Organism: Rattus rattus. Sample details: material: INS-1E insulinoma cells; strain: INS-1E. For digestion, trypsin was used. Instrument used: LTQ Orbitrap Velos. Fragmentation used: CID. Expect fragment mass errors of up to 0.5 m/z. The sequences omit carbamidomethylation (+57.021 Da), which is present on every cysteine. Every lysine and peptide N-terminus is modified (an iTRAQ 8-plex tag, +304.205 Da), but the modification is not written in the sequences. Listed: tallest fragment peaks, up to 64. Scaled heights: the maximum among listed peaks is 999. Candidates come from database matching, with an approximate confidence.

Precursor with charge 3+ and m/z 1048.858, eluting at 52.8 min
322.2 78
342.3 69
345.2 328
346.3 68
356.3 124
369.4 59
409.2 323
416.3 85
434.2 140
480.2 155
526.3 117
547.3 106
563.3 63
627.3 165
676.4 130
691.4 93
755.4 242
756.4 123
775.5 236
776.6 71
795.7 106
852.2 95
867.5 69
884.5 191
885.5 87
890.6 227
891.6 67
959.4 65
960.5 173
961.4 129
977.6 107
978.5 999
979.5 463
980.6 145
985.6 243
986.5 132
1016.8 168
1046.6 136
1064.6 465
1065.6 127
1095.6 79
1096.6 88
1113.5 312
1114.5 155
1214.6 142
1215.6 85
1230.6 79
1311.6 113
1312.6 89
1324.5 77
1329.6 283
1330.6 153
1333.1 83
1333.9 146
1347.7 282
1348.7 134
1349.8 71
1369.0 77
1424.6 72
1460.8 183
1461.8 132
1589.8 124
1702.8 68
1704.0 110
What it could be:
- EIEVDSSPSVLEILDTAGTEQFASM[+15.9949]R 0.99
Modifications: oxidation on M25; Chemical formula: C127[13C]7H218N33[15N]O50S; Calculated monoisotopic mass: 3143.5487 Da; Intensity explained: 65%; Bond coverage: 20 of 25; Order taken from the database: D5-S6, P8-V10, A17-G18, M25-R26
Assignments: y2 at 322.2, y3 at 409.2, b1 at 434.2, y4 at 480.2, b2 at 547.3, y5 at 627.3, b3 at 676.4, y6 at 755.4, y6+i at 756.4, b4 at 775.5, b4+i at 776.6, b13(2+) at 852.2, y7-NH3 at 867.5, y7 at 884.5, y7+i at 885.5, b5 or y16-H2O(2+) at 890.6, b6-H2O at 959.4, b6 at 977.6, y8 at 985.6, y8+i at 986.5, b16(2+) at 1016.8, b7-H2O at 1046.6, b7 at 1064.6, b7+i at 1065.6, y10-H2O at 1095.6, y10 at 1113.5, y10+i at 1114.5, y11 at 1214.6, y11+i at 1215.6, b9-H2O at 1230.6, y12-H2O at 1311.6, y12-H2O+i at 1312.6, y12 at 1329.6, y12+i at 1330.6, b22(2+) at 1333.1, b10 at 1347.7, b10+i at 1348.7, b23(2+) at 1369.0, y13-H2O at 1424.6, b11 at 1460.8, b11+i at 1461.8, b12 at 1589.8, b13 at 1702.8